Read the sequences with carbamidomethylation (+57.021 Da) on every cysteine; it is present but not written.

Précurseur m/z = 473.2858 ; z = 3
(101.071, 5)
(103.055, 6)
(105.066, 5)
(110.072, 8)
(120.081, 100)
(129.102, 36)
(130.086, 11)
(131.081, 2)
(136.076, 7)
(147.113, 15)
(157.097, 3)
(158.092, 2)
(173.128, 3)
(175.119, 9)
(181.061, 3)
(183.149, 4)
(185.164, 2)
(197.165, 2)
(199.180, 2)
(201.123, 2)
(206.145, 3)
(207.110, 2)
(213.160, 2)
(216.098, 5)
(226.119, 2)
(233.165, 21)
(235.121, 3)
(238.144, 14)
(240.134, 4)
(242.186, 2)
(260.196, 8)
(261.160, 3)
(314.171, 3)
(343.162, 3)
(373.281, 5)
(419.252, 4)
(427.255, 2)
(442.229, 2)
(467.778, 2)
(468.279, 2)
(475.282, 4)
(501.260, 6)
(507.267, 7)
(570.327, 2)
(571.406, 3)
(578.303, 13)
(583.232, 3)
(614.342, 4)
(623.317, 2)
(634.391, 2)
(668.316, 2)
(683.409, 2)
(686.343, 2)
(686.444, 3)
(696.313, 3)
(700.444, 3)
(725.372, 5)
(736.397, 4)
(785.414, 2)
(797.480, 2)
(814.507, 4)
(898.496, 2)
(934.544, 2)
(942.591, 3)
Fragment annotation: 147.113 y1 +K | 260.196 y2 +I | 373.281 y3 +L | 686.444 y6 +DVV | 814.507 y7 +Q | 942.591 y8 +K | 261.160 b2 +FL | 129.102 y1-H2O | 130.086 y1-NH3 | 242.186 y2-H2O | 797.480 y7-NH3 | 233.165 a2 | 173.128 internal-LS-CO | 185.164 internal-VL-CO | 201.123 internal-LS | 213.160 internal-VL | 216.098 internal-SQ | 314.171 internal-DVV | 343.162 internal-QDV | 427.255 internal-DVVL | 442.229 internal-QDVV | 101.071 immonium Q | 120.081 immonium F
Ranking:
1) FLSQKQDVVLIK (0.99)
Modified residues: none
Chemical formula: C66H112N16O18
Share of listed intensity explained: 60%
Bond coverage: 7 of 11
Protein's organism: Homo sapiens
Neutral mass: 1416.836 Da
Order not shown by the fragments: F1-L2, S3-Q4, D7-V9

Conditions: The biological source of the sample is Homo sapiens. Conditions of this sample: material: primary fibroblasts; treatment: untreated control; extract: nuclear protein fraction; method: LC-MS/MS Q Exactive, data-dependent, label-free. Proteolysis: trypsin. The fragments were produced by HCD.